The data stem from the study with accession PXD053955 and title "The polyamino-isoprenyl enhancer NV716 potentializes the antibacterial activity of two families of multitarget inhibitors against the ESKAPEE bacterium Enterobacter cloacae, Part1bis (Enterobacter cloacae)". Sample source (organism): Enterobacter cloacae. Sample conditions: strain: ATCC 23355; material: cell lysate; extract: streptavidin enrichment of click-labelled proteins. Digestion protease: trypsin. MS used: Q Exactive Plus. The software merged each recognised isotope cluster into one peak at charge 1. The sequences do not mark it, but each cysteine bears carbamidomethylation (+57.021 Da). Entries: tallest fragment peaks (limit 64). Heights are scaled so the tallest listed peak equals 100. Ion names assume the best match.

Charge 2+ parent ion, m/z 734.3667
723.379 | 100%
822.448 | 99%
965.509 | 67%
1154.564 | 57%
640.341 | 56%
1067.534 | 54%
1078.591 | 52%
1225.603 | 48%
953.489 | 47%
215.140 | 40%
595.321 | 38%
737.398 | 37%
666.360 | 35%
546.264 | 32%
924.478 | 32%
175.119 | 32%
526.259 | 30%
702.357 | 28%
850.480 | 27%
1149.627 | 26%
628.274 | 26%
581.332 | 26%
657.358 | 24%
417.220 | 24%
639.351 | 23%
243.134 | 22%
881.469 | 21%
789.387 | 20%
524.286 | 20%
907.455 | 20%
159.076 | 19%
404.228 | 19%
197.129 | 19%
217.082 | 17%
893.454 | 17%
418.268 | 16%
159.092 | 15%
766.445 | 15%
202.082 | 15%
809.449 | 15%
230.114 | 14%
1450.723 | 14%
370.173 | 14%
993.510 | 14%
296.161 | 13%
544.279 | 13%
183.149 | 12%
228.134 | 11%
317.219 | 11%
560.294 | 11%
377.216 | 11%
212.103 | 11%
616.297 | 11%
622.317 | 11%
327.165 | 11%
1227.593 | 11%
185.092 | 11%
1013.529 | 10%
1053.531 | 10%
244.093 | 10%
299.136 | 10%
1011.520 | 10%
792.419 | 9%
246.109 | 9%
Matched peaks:
  175.119 y_1
  377.216 y_3
  524.286 y_4
  595.321 y_5
  723.379 y_6
  822.448 y_7
  953.489 y_8
  1067.534 y_9
  1154.564 y_10
  1225.603 y_11
  243.134 b_2
  296.161 b_3-H2O
  628.274 b_6-H2O
  215.140 a_2
Possible peptides:
- ELASNMVQAFTTR: 0.99
Mods: none | Mass error: +0.1 ppm | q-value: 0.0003 | Measured neutral mass: 1466.719 Da | Order not fixed by the main ion series: E1-L2